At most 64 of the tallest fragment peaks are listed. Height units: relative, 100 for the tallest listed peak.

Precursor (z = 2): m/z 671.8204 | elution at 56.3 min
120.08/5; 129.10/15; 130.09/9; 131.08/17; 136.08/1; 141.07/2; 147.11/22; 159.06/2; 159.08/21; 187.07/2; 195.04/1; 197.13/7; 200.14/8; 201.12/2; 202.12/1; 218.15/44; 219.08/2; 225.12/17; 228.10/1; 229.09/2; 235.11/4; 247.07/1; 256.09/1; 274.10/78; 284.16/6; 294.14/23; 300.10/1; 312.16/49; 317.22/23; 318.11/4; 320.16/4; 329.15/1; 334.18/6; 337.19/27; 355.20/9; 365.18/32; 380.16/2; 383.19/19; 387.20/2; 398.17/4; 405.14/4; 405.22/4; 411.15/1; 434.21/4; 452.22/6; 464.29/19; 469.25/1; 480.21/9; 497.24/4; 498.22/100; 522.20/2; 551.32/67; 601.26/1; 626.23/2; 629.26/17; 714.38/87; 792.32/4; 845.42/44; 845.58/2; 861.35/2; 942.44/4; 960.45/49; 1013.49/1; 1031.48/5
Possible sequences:
* (pyro)-QLSADMYSFVAK - 99%
Modifications: cyclisation to pyroglutamate on the N-terminus; Elemental formula: C61H91N13O19S; Monoisotopic mass: 1341.6275 Da; Order not fixed by the main ion series: Q1-L2
Ion assignments:
  498.22 b5+
  714.38 y6+
  274.10 internal SAD
  551.32 y5+
  960.45 y8+
  312.16 b3+
  845.42 y7+
  218.15 y2+
  365.18 b4-H2O+
  294.14 b3-H2O+
  317.22 y3+
  147.11 y1+
  159.08 internal SA
  464.29 y4+
  383.19 b4+
  131.08 internal SA-CO
  629.26 b6+
  225.12 b2+
  129.10 y1-H2O+
  480.21 b5-H2O+
  355.20 a4+
  130.09 y1-NH3+
  200.14 y2-H2O+
  197.13 a2+
  334.18 internal SFV
  284.16 a3+
  1031.48 y9+
  120.08 imm F
  398.17 internal YSF
  942.44 y8-H2O+
  405.14 internal SADM
  792.32 b7+
  235.11 internal SF
  405.22 internal SFVA
  318.11 internal ADM
  497.24 internal YSFV
  861.35 b8-H2O+
  187.07 internal AD
  141.07 internal SA-H2O
  201.12 y2-NH3+
  219.08 internal DM-CO
  380.16 internal YSF-H2O
  136.08 imm Y
  247.07 internal DM
  256.09 internal SAD-H2O

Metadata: Species of origin: Homo sapiens. Method used for fragmentation: HCD.